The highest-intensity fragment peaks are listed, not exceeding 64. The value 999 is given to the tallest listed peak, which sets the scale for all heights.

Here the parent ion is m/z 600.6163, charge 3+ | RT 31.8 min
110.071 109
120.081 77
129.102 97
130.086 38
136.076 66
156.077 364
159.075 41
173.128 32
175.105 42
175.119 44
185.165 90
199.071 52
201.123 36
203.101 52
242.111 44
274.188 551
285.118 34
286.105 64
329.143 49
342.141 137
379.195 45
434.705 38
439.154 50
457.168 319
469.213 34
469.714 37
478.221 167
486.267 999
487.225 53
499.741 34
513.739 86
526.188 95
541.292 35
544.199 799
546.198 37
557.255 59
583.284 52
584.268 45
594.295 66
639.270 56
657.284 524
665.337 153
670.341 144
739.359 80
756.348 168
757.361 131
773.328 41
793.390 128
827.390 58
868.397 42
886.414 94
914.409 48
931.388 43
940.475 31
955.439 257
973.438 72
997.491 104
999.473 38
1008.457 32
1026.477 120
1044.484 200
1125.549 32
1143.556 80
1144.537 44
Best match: LPATSAESESAVISDGEH
Match confidence: near certain, 99%
Next best: n/a
Modified residues: none; Elemental formula: C74H118N20O32; Calculated mass: 1798.8221 Da; Precursor mass error: +2.8 ppm; Explained intensity: 53%; Bond coverage: 11 of 17; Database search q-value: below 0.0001; Source protein: Hydroxymethylglutaryl-coenzyme A synthase C-terminal domain-containing protein (Hmgcs1, Q3UJQ2)
Peaks accounted for:
110.07: Imm-H
156.08: y1
159.08: int. SA
173.13: int. IS-CO
201.12: int. IS
285.12: y2
329.14: y6++
342.14: y3
439.15: y4-H2O
457.17: y4
526.19: y5-H2O
541.29: b6
544.20: y5
557.26: int. PATSAE
639.27: y6-H2O
657.28: y6
670.34: b7
739.36: b8-H2O
756.35: y7
827.39: y8
868.40: b9-H2O
886.41: b9
914.41: y9
955.44: b10-H2O
973.44: b10
1026.48: b11-H2O
1044.48: b11
1125.55: b12-H2O
1143.56: b12

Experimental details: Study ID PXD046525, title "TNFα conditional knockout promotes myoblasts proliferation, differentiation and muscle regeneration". Derived from Mus musculus. The study asks how loss of TNFα in muscle affects myoblast differentiation and which proteins in the TNFα pathway change. Primary myoblasts from floxed control and TNFα conditional knockout mice were differentiated for 2 days, and their nuclear and cytoplasmic proteins were profiled separately. Peptides were generated by digestion with trypsin. MS instrument: Orbitrap Exploris 480 | fragmentation: HCD.